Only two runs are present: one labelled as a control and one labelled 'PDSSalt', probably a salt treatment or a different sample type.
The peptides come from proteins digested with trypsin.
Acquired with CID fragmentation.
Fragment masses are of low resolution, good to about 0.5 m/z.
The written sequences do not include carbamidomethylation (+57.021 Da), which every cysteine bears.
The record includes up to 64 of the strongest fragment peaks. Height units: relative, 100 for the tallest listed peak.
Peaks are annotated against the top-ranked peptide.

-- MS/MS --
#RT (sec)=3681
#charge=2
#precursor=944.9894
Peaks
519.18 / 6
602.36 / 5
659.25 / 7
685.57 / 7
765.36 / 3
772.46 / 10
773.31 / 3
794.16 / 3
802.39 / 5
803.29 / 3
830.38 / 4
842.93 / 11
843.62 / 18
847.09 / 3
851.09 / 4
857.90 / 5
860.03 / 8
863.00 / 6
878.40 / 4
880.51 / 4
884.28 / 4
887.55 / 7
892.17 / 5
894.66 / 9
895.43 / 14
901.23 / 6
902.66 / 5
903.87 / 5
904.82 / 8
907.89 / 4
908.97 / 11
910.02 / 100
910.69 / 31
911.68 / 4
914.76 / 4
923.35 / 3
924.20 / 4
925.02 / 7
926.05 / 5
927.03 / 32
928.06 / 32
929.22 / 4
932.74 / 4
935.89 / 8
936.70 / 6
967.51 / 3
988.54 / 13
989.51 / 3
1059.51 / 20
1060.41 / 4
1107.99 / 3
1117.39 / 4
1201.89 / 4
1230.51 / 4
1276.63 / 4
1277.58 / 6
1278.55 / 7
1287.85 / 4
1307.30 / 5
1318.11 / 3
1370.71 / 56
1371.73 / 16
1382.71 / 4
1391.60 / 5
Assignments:
602.36  y5
659.25  y6 +G
772.46  y7 +L
887.55  y8 +D
988.54  y9 +T
1059.51  y10 +A
1370.71  y13 +PTL
519.18  b5
830.38  b8 +PTL
1117.39  b11 +ATD
1230.51  b12 +L
802.39  a8
773.31  y7 iso1
989.51  y9 iso1
1060.41  y10 iso1
1371.73  y13 iso1
Proposed peptide: AVGYQPTLATDLGGLQER
Reliability: high, 90%
Elemental formula: C82H133N23O28
Theoretical neutral mass: 1887.9690 Da
Share of listed intensity explained: 27%
Bond coverage: 7 of 17
Termini: one end was not made by the enzyme